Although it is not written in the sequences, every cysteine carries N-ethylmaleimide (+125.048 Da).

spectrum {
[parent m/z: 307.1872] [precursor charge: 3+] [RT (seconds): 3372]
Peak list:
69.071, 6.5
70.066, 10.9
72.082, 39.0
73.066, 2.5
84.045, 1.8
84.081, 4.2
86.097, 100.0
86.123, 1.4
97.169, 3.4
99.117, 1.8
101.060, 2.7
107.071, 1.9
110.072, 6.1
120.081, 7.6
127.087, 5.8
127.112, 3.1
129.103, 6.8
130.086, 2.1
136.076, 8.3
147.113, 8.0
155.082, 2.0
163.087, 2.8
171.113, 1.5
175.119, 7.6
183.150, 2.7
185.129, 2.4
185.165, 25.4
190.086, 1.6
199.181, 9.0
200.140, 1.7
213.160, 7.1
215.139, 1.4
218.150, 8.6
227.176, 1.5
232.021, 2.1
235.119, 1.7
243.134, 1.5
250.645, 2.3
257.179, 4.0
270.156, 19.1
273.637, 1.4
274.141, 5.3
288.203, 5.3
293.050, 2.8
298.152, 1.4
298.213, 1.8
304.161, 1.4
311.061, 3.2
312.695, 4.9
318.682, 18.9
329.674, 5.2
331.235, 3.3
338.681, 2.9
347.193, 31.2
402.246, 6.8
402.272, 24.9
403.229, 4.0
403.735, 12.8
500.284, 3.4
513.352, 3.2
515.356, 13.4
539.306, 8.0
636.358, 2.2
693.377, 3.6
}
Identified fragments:
m/z 175.119: y1 +R
m/z 288.203: y2 +L
m/z 402.246: y3 +N
m/z 539.306: y4 +H
m/z 270.156: y4^2
m/z 636.358: y5 +P
m/z 318.682: y5^2
m/z 693.377: y6 +G
m/z 347.193: y6^2
m/z 403.735: y7^2 +I
m/z 227.176: b2 +II
m/z 338.681: y6-NH3^2
m/z 199.181: a2
m/z 127.087: internal-GP-CO
m/z 155.082: internal-GP
m/z 171.113: internal-IG
m/z 235.119: internal-PH
m/z 70.066: imm(P)
m/z 86.097: imm(L/I)
m/z 110.072: imm(H)
Sequence: IIGPHNLR
Confidence: 99%
Competing matches: nothing close
Precursor error: -0.2 ppm
Share of listed intensity explained: 51%
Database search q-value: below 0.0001
Order not fixed by the main ion series: none

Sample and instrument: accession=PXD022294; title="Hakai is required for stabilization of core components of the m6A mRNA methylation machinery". Sampled organism(s): Drosophila melanogaster. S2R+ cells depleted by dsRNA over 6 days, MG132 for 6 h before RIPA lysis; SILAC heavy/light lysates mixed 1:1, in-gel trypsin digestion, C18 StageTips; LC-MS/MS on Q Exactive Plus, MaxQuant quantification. Conditions of this sample: strain: S2R+; material: cells; genotype: control knockdown (lacZ dsRNA). The protease here was trypsin. The measurements used Q Exactive Plus as the mass spectrometer and HCD for fragmentation.